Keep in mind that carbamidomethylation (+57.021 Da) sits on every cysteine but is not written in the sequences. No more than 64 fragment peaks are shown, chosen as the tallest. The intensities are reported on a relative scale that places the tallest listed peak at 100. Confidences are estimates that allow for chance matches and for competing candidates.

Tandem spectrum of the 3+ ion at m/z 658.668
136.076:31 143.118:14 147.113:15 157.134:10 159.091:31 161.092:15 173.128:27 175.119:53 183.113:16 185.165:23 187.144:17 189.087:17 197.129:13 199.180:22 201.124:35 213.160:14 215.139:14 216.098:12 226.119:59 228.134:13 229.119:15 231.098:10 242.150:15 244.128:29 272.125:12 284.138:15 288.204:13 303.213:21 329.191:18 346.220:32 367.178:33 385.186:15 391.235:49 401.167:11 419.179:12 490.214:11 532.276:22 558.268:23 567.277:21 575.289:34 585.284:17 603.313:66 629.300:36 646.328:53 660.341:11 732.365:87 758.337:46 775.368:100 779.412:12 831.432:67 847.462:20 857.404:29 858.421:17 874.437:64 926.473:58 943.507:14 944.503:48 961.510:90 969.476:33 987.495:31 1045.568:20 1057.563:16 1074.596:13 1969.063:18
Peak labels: none made
Assignment: unassigned

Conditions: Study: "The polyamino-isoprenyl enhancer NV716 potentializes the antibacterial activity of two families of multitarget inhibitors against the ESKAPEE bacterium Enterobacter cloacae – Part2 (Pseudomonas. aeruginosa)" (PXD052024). Source organism: Pseudomonas aeruginosa BWHPSA046. Sample details: strain: PAO1; material: total cell lysate; extract: streptavidin enrichment of desthiobiotin-clicked proteins. Digestion protease: trypsin. Recorded on Q Exactive Plus. Fragment m/z values are singly charged equivalents where a charge could be assigned, and as recorded otherwise.